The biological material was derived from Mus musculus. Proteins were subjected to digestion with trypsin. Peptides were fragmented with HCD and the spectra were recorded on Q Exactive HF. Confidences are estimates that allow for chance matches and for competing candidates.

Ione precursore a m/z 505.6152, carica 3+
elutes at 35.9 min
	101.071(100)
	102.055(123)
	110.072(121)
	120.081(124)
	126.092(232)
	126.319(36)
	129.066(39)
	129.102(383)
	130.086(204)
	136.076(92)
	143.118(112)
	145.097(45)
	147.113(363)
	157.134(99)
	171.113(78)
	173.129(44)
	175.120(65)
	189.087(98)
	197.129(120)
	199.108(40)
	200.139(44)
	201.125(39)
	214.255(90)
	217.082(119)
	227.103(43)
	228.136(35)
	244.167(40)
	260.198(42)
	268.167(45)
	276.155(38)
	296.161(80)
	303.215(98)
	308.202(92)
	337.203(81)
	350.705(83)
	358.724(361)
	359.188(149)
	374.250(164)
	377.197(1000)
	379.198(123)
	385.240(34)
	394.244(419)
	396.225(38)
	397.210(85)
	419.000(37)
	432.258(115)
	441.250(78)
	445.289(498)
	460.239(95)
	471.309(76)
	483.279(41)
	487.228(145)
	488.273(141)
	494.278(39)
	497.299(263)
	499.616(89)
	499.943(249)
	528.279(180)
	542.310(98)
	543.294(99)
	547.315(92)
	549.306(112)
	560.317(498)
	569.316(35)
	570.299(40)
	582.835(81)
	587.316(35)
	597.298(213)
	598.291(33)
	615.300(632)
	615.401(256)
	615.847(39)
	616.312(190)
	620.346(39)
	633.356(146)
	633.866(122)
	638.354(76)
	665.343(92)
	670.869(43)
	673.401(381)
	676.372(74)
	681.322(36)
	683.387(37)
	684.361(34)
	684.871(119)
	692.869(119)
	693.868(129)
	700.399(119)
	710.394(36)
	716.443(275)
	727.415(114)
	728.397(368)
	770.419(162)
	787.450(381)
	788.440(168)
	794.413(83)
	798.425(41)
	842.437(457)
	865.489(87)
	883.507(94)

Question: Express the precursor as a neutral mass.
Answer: 1513.824 Da = 3 × (m/z − 1.00728).

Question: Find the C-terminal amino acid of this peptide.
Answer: The residue is lysine (K).

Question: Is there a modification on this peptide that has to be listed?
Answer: No reportable modification.

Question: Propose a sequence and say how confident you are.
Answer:
1. ERLESLNIQREK 0.99

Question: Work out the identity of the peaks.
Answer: 101.071 -> Imm-Q, 102.055 -> a1+, 129.102 -> y1-H2O+, 130.086 -> y1-NH3+, 147.113 -> y1+, 276.155 -> y2+, 337.203 -> y5++, 432.258 -> y3+, 494.278 -> y8++, 499.616 -> precursor-H2O+++, 499.943 -> precursor-NH3+++, 528.279 -> b4+, 542.310 -> y4-H2O+, 543.294 -> y4-NH3+, 560.317 -> y4+, 597.298 -> b5-H2O+, 598.291 -> b5-NH3+, 620.346 -> b10++, 673.401 -> y5+, 684.871 -> b11++, 700.399 -> a6+, 710.394 -> b6-H2O+, 728.397 -> b6+, 770.419 -> y6-NH3+, 787.450 -> y6+, 842.437 -> b7+, 883.507 -> y7-NH3+

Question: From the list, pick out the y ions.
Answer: y1, y2, y3, y4, y5, y6 and y8.

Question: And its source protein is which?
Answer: Eukaryotic translation initiation factor 3 subunit A (Eif3a, P23116), residues 580 to 591.